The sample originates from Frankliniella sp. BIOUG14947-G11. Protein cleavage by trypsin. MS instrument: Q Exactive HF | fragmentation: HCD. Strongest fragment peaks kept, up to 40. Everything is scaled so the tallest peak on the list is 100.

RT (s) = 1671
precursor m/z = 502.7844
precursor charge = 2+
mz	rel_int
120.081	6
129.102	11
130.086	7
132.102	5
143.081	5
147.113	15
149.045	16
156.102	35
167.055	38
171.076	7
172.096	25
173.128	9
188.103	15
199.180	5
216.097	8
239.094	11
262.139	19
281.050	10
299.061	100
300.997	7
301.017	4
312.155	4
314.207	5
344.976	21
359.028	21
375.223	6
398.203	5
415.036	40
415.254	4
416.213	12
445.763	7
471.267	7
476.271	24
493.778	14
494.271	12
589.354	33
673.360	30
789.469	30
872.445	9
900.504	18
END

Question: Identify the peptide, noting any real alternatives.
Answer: NTK(+72.02)ITLDK (high)

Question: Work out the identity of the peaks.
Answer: 129.102 (y1-H2O); 130.086 (y1-NH3); 147.113 (y1); 188.103 (a2); 216.097 (b2); 262.139 (y2); 375.223 (y3); 398.203 (b3-H2O); 415.254 (internal TK(+72.02)I); 416.213 (b3); 445.763 (y7^2); 476.271 (y4); 493.778 (precursor-H2O^2); 494.271 (precursor-NH3^2); 589.354 (y5); 789.469 (y6)

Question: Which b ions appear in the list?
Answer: b2 and b3.

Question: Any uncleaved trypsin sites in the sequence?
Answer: No, none.

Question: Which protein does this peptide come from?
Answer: 2-oxoglutarate dehydrogenase complex component E1 (LOC113217677, A0A6J1TRZ1, Frankliniella occidentalis), residues 541 to 548.

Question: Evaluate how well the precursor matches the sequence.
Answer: Error in ppm: -0.7 (calculated m/z 502.7848).